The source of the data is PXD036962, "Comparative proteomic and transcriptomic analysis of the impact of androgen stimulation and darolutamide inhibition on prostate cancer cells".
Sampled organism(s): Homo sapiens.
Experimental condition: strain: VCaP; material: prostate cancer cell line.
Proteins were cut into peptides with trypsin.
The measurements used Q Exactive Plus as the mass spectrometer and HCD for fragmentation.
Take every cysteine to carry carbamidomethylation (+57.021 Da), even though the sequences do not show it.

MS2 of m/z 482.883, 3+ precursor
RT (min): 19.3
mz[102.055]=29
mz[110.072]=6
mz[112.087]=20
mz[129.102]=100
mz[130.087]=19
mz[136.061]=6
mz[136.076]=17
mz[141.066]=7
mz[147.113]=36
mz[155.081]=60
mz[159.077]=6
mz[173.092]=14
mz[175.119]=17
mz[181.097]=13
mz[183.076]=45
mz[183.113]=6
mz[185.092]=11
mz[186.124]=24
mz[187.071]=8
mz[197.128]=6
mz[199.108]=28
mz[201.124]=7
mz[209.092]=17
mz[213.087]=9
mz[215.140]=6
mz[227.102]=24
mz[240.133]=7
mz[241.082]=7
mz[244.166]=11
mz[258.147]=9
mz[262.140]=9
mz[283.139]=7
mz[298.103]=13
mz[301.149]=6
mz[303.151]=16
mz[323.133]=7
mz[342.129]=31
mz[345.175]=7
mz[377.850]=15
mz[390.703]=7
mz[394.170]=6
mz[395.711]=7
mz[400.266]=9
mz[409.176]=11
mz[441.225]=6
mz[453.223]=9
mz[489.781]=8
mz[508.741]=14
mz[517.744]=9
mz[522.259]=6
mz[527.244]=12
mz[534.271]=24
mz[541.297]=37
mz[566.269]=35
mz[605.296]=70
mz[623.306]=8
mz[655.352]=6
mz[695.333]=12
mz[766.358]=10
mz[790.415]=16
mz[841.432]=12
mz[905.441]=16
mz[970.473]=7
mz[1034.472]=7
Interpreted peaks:
y(1): 147.113
y(2): 262.140
y(3): 409.176
y(5): 605.296
y(5)++: 303.151
y(7): 790.415
y(7)++: 395.711
y(8): 905.441
y(8)++: 453.223
y(9)++: 517.744
y(10)++: 566.269
y(10)+++: 377.850
y(1)-H2O: 129.102
y(1)-NH3: 130.087
y(3)-CH4SO: 345.175
y(5)-CH4SO: 541.297
y(9)-H2O++: 508.741
y(10)-CH4SO++: 534.271
b(2)-H2O: 183.076
b(3)-H2O: 298.103
a(1): 102.055
a(2): 173.092
int(DGK): 301.149
int(DPE): 342.129
int(PEDGK): 527.244
Best match: EADPEDGKPVM[+15.9949]DK
Match probability: 0.99
Mods: oxidation on M11
Calculated mass: 1445.6344 Da
Bonds covered: 8 of 12
Protein: Calpastatin (CAST, P20810)
Location: 445-457
Organism: Homo sapiens
Neutral mass: 1445.627 Da
Order not shown by the fragments: E1-D3, G7-K8, P9-V10